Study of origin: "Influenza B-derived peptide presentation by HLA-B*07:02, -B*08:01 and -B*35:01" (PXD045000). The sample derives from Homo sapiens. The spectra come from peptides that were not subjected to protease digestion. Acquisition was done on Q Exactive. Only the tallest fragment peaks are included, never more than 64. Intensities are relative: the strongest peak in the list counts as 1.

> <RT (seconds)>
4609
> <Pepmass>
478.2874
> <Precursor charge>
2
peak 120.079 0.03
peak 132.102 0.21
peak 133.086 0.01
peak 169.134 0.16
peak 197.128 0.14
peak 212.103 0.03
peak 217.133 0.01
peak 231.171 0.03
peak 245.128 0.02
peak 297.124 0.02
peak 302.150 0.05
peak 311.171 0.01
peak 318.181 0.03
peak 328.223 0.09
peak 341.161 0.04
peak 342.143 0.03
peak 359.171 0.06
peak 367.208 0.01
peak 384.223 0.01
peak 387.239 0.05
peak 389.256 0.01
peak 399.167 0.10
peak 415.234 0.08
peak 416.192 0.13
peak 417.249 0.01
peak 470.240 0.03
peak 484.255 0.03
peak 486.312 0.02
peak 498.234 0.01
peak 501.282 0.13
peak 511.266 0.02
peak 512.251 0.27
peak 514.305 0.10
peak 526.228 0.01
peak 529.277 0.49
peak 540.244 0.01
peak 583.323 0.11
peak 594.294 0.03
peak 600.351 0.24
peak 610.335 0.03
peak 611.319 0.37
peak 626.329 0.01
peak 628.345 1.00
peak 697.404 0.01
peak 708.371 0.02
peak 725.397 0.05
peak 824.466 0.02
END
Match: NPFGLVPVL - 0.99
Modifications: none | Elemental formula: C47H74N10O11 | Error: +6.7 ppm | Explained intensity: 91% | Bond coverage: 7 of 8 | Protein: Glutathione S-transferase omega-1 (GSTO1, P78417) | Location: 67-75 | Organism: Homo sapiens | Measured neutral mass: 954.560 Da | Residues whose order the peaks leave open: N1-P2
Explained peaks:
120.079,Imm-F
132.102,y1
169.134,internal VP-CO
197.128,internal VP
212.103,b2
217.133,internal PF-CO
231.171,y2
245.128,internal PF
302.150,internal PFG
318.181,internal FGL
328.223,y3
341.161,b3-H2O
342.143,b3-NH3
359.171,b3
399.167,b4-NH3
415.234,internal PFGL
416.192,b4
417.249,internal FGLV
501.282,a5
511.266,b5-H2O
512.251,b5-NH3
514.305,internal PFGLV
529.277,b5
600.351,a6
610.335,b6-H2O
611.319,b6-NH3
628.345,b6
697.404,a7
708.371,b7-NH3
725.397,b7
824.466,b8